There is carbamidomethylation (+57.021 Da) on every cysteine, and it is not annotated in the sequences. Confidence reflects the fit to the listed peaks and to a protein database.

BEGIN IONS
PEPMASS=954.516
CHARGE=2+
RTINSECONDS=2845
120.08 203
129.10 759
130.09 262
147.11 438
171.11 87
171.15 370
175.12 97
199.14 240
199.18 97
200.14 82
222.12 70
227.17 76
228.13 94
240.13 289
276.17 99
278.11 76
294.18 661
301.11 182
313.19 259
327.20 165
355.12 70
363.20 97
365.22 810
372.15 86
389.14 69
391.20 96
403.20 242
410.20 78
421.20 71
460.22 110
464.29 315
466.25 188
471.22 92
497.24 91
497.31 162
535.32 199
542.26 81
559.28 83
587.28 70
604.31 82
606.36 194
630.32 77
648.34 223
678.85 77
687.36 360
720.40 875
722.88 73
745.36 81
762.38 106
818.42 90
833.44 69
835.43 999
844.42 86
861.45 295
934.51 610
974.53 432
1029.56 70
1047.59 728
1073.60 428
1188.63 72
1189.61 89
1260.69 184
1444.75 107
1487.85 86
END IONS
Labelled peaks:
120.08 immonium F
129.10 y(1)-H2O
130.09 y(1)-NH3
147.11 y(1)
171.11 int GL
200.14 int LN-CO
228.13 int LN
240.13 b(2)-H2O
276.17 y(2)-H2O
278.11 int YGG
294.18 y(2)
301.11 int N[Deamidated]NA
313.19 int AAVA
327.20 int LNV
365.22 y(3)
372.15 int N[Deamidated]NAA
391.20 int YGGL
403.20 b(3)-H2O
421.20 b(3)
460.22 b(4)-H2O
464.29 y(4)
535.32 y(5)
606.36 y(6)
630.32 b(6)-H2O
648.34 b(6)
678.85 b(13)-NH3²⁺
687.36 b(13)²⁺
720.40 y(7)
722.88 b(14)²⁺
745.36 b(7)-NH3
762.38 b(7)
835.43 y(8)
844.42 b(8)-NH3
861.45 b(8)
934.51 y(9)
974.53 b(9)
1047.59 y(10)
1073.60 b(10)
1188.63 b(11)
1260.69 y(12)
1444.75 b(14)
Ranking:
1. KEYGGLNVLVN[Deamidated]NAAVAFK (prob. 99%)
Formula: C87H138N22O26; Monoisotopic mass: 1907.0153 Da; Matched intensity: 82%; From protein: Carbonyl reductase [NADPH] 3 (CBR3, O75828); Position in protein: 79-96; Protein's organism: Homo sapiens; Residues whose order the peaks leave open: K1-Y3, G4-L6

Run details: The sample under study is from Homo sapiens. The peptides result from digestion with trypsin. MS2 fragmentation method: HCD.